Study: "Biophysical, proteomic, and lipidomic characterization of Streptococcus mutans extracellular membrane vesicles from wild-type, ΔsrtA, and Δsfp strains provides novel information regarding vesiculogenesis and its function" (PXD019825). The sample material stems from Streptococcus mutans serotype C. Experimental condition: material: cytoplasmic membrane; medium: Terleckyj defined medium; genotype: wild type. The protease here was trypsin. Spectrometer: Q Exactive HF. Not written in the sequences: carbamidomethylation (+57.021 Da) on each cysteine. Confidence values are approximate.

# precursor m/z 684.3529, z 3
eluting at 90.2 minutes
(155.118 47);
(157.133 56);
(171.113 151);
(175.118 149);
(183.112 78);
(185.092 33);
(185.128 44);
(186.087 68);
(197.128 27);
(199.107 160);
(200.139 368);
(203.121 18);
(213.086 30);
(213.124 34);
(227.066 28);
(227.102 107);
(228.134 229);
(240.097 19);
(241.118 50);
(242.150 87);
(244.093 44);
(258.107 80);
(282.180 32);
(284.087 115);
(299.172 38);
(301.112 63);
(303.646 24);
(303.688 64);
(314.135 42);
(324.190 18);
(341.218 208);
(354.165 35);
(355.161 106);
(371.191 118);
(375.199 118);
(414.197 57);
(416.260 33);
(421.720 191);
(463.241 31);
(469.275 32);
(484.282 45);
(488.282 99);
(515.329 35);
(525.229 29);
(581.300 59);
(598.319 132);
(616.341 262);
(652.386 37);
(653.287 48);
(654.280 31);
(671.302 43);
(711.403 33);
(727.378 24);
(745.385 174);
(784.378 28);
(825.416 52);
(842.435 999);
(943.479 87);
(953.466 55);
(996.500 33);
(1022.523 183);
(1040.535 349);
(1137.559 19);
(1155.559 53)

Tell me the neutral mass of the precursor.
Computed: 2050.037 Da. Method: (m/z − 1.00728) × 3.

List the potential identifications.
  NLLQELGQDPTPEQIAER: 99%

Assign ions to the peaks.
157.133 → internal IA-28
171.113 → internal LG
175.118 → y1
185.092 → internal DP-28
185.128 → internal IA
186.087 → internal GQ
199.107 → internal PT
200.139 → a2
213.086 → internal DP
227.102 → internal PE
228.134 → b2
240.097 → internal QE-18
242.150 → internal LQ
244.093 → internal QD
258.107 → internal QE
299.172 → internal LGQ
301.112 → internal GQD
314.135 → internal DPT
324.190 → b3-17
341.218 → b3
355.161 → internal PEQ
371.191 → internal LQE
375.199 → y3
414.197 → internal LGQD
421.720 → y7(2+)
463.241 → y8-18(2+)
469.275 → b4
488.282 → y4
598.319 → b5
616.341 → y5
711.403 → b6
745.385 → y6
825.416 → y7-17
842.435 → y7
943.479 → y8
1022.523 → y9-18
1040.535 → y9
1137.559 → y10-18
1155.559 → y10

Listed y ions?
y1, y3, y4, y5, y6, y7, y8, y9 and y10.

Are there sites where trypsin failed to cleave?
Zero.

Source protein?
RNA polymerase sigma factor SigA (sigA, O33662), residues 227 to 244.